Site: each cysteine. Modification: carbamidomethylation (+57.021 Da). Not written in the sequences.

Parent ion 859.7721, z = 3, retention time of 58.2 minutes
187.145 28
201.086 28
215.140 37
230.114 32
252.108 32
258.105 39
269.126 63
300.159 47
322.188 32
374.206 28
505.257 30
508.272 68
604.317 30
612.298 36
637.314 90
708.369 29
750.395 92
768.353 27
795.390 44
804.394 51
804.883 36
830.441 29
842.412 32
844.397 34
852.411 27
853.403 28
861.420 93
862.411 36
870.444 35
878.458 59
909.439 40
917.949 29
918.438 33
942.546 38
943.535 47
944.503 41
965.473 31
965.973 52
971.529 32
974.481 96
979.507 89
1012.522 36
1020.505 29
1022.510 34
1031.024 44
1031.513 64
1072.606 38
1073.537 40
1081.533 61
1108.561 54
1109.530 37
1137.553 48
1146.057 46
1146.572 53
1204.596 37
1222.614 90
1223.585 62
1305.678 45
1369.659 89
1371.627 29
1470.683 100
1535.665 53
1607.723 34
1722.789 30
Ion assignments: int. TI-CO = 187.145, int. TI = 215.140, int. TQ = 230.114, b(3)-H2O = 269.126, y(2) = 322.188, y(3) = 508.272, b(6)-H2O = 612.298, y(4) = 637.314, y(5) = 750.395, y(12)-H2O²⁺ = 795.390, y(12)²⁺ = 804.394, y(13)-H2O²⁺ = 852.411, y(13)²⁺ = 861.420, y(6) = 878.458, y(14)-NH3²⁺ = 909.439, y(14)²⁺ = 917.949, y(15)-H2O²⁺ = 965.473, y(15)-NH3²⁺ = 965.973, y(15)²⁺ = 974.481, y(7) = 979.507, y(16)-NH3²⁺ = 1022.510, y(16)²⁺ = 1031.024, y(8) = 1108.561, y(18)-NH3²⁺ = 1137.553, y(18)²⁺ = 1146.057, y(9)-H2O = 1204.596, y(10) = 1369.659, y(11) = 1470.683
Call: GTQETILLNHTFNETQIEWFR - 0.99
Mods: none; Theoretical neutral mass: 2576.2660 Da; Precursor error: +11.1 ppm; Bonds covered: 15 of 20; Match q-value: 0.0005; Observed mass: 2576.294 Da; Specificity: one end was not made by the enzyme; Residues whose order the peaks leave open: G1-Q3, E4-T5, F12-N13, F20-R21

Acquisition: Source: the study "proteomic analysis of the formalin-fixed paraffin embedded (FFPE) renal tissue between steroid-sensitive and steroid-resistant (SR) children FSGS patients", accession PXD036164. Material from Homo sapiens was analysed. Cleaved with trypsin. Setup: Q Exactive HF, HCD.